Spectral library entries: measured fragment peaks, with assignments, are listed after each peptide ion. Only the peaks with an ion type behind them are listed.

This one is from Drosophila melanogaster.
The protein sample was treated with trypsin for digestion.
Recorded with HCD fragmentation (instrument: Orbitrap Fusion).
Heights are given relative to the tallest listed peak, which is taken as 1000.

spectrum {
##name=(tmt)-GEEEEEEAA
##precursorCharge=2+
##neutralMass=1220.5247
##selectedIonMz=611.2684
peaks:
161.09 ... 323 "y2"
173.09 ... 47 "int. EA-CO"
183.08 ... 53 "int. EA-H2O"
201.09 ... 47 "int. EA"
230.17 ... 82 "cleaved tag"
231.10 ... 73 "int. EE-CO"
241.08 ... 548 "int. EE-H2O"
259.09 ... 357 "int. EE"
272.12 ... 35 "y3-H2O"
287.19 ... 72 "b1"
388.24 ... 68 "a2"
398.22 ... 77 "b2-H2O"
416.23 ... 264 "b2"
517.28 ... 133 "a3"
527.27 ... 28 "b3-H2O"
545.28 ... 536 "b3"
646.33 ... 242 "a4"
656.31 ... 54 "b4-H2O"
674.32 ... 950 "b4"
775.37 ... 329 "a5"
785.35 ... 66 "b5-H2O"
803.36 ... 1000 "b5"
904.41 ... 248 "a6"
914.40 ... 43 "b6-H2O"
932.41 ... 614 "b6"
1033.46 ... 82 "a7"
1061.45 ... 114 "b7"
}
Confidence: 99%

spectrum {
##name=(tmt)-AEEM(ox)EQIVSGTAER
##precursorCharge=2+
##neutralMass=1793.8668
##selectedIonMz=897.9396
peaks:
175.12 ... 172 "y1"
230.17 ... 228 "cleaved tag"
273.21 ... 90 "a1"
301.21 ... 129 "b1"
402.25 ... 65 "a2"
430.25 ... 150 "b2"
531.30 ... 113 "a3"
533.27 ... 50 "y5"
559.29 ... 140 "b3"
620.30 ... 60 "y6"
642.33 ... 49 "b4-CH4SO"
719.37 ... 59 "y7"
771.37 ... 79 "b5-CH4SO"
832.45 ... 39 "y8"
865.94 ... 591 "p-CH4SO^2+"
866.44 ... 1000 "p-CH4SO^2+ 13C"
960.51 ... 68 "y9"
963.43 ... 40 "b6"
1012.51 ... 98 "b7-CH4SO"
1089.55 ... 48 "y10"
1111.58 ... 56 "b8-CH4SO"
1172.59 ... 72 "y11-CH4SO"
1301.63 ... 46 "b10-H2O"
1302.63 ... 52 "b10-H2O 13C"
1430.67 ... 40 "y13-CH4SO"
1431.67 ... 47 "y13-CH4SO 13C"
}
Confidence: 99%

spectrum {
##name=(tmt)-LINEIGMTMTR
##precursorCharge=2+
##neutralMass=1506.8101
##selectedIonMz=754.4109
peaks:
158.09 ... 84 "y1-NH3"
175.12 ... 366 "y1"
230.17 ... 1000 "cleaved tag"
233.10 ... 86 "int. MT"
259.14 ... 188 "y2-NH3"
276.17 ... 70 "y2"
290.12 ... 71 "int. GMT"
315.26 ... 443 "a1"
343.25 ... 720 "b1"
357.18 ... 91 "int. INE"
390.18 ... 90 "y3-NH3"
407.21 ... 62 "y3"
428.34 ... 83 "a2"
456.34 ... 280 "b2"
508.25 ... 68 "y4"
570.38 ... 226 "b3"
671.43 ... 184 "a4"
696.32 ... 209 "y6"
699.42 ... 606 "b4"
745.41 ... 98 "p-H2O^2+"
745.90 ... 118 "p-NH3^2+"
809.40 ... 352 "y7"
812.51 ... 236 "b5"
869.53 ... 470 "b6"
938.44 ... 122 "y8"
1000.57 ... 178 "b7"
1035.46 ... 71 "y9-NH3"
1052.49 ... 396 "y9"
1083.61 ... 70 "b8-H2O"
1101.62 ... 133 "b8"
1165.57 ... 450 "y10"
}
Confidence: 99%

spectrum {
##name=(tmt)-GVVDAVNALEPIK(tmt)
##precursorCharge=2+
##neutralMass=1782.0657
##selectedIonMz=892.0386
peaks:
230.17 ... 1000 "cleaved tag"
287.19 ... 159 "b1"
358.26 ... 189 "a2"
376.27 ... 633 "y1"
386.26 ... 269 "b2"
485.33 ... 162 "b3"
489.36 ... 92 "y2"
586.41 ... 986 "y3"
600.35 ... 739 "b4"
643.39 ... 41 "a5"
671.39 ... 429 "b5"
697.44 ... 94 "y4-H2O"
715.45 ... 211 "y4"
742.46 ... 69 "a6"
770.46 ... 256 "b6"
828.54 ... 101 "y5"
884.50 ... 321 "b7"
899.57 ... 84 "y6"
955.54 ... 292 "b8"
1013.62 ... 102 "y7"
1040.62 ... 40 "a9"
1068.62 ... 208 "b9"
1112.68 ... 48 "y8"
1183.72 ... 61 "y9"
1197.66 ... 269 "b10"
1298.74 ... 43 "y10"
}
Confidence: 99%

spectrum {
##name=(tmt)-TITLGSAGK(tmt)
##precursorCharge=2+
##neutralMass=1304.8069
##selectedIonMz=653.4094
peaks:
230.17 ... 1000 "cleaved tag"
303.22 ... 222 "a1"
331.22 ... 731 "b1"
376.28 ... 265 "y1"
416.31 ... 192 "a2"
426.29 ... 67 "b2-H2O"
433.30 ... 324 "y2"
444.30 ... 464 "b2"
504.33 ... 233 "y3"
517.35 ... 65 "a3"
527.34 ... 110 "b3-H2O"
545.35 ... 589 "b3"
591.37 ... 240 "y4"
630.44 ... 95 "a4"
640.42 ... 92 "b4-H2O"
644.41 ... 162 "p-H2O^2+"
648.39 ... 802 "y5"
658.43 ... 263 "b4"
715.45 ... 219 "b5"
761.47 ... 395 "y6"
774.49 ... 66 "a6"
802.49 ... 200 "b6"
862.52 ... 581 "y7"
873.52 ... 110 "b7"
930.54 ... 67 "b8"
975.60 ... 263 "y8"
}
Confidence: 99%

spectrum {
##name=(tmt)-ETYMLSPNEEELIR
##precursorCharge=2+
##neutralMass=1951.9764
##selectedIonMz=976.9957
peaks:
175.12 ... 662 "y1"
212.10 ... 165 "int. PN"
230.17 ... 1000 "cleaved tag"
271.18 ... 111 "y2-NH3"
331.22 ... 423 "a1"
341.14 ... 260 "int. PNE"
359.21 ... 662 "b1"
401.29 ... 292 "y3"
432.26 ... 189 "a2"
460.26 ... 554 "b2"
470.19 ... 200 "int. PNEE"
530.33 ... 297 "y4"
595.33 ... 283 "a3"
599.23 ... 197 "int. PNEEE"
605.31 ... 108 "b3-H2O"
623.32 ... 732 "b3"
659.37 ... 233 "y5"
726.37 ... 163 "a4"
754.36 ... 832 "b4"
867.45 ... 592 "b5"
885.43 ... 106 "y7-NH3"
926.48 ... 105 "a6"
936.47 ... 136 "b6-H2O"
954.48 ... 637 "b6"
999.51 ... 406 "y8"
1086.54 ... 374 "y9"
1199.62 ... 244 "y10"
1330.66 ... 196 "y11"
1331.66 ... 205 "y11 13C"
1493.72 ... 113 "y12"
1594.77 ... 147 "y13"
1595.78 ... 242 "y13 13C"
}
Confidence: 99%